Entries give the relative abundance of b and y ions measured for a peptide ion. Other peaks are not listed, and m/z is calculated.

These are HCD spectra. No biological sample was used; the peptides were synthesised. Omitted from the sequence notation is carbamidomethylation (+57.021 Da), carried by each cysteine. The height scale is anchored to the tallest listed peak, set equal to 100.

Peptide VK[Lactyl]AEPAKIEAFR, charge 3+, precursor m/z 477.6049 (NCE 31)
175.119 27 y1
250.639 1 b4 2+
300.192 35 b2
318.179 2 y5 2+
322.187 5 y2
371.229 14 b3
382.227 10 y6 2+
393.224 25 y3
398.732 1 b7 2+
417.745 3 y7 2+
455.274 1 b8 2+
466.272 100 y8 2+
500.271 19 b4
519.795 1 b9 2+
522.267 65 y4
530.793 7 y9 2+
555.314 1 b10 2+
566.311 49 y10 2+
597.324 2 b5
635.351 44 y5
666.370 49 y11 2+
668.361 11 b6
763.446 15 y6
796.456 2 b7
834.483 11 y7
909.540 1 b8
931.536 31 y8
1060.579 4 y9
1131.616 2 y10

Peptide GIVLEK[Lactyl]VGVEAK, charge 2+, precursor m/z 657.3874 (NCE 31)
147.113 100 y1
171.113 70 b2
218.150 15 y2
270.181 62 b3
347.193 21 y3
383.265 11 b4
446.261 5 y4
503.282 46 y5
522.800 13 y9 2+
602.351 23 y6
712.424 2 b6
802.467 32 y7
811.492 1 b7
931.509 43 y8
1044.594 53 y9
1143.662 13 y10

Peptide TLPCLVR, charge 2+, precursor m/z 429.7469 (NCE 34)
175.119 100 y1
215.139 29 b2
274.155 2 y4 2+
274.187 5 y2
322.681 36 y5 2+
387.271 13 y3
547.302 47 y4
644.355 71 y5

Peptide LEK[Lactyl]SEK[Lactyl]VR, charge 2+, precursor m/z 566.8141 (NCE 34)
175.119 28 y1
243.134 15 b2
274.187 9 y2
302.177 3 y4 2+
330.166 6 b5 2+
443.250 10 b3
445.751 16 y6 2+
474.303 14 y3
510.272 1 y7 2+
530.282 1 b4
603.346 23 y4
690.378 100 y5
890.494 80 y6
1019.537 27 y7

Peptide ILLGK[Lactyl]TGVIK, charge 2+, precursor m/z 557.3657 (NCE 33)
147.113 14 y1
227.175 57 b2
260.197 5 y2
416.287 10 y4
444.282 7 y8 2+
484.313 4 b9 2+
500.824 2 y9 2+
517.334 16 y5
717.451 8 y6
774.472 73 y7
887.556 100 y8
1000.640 20 y9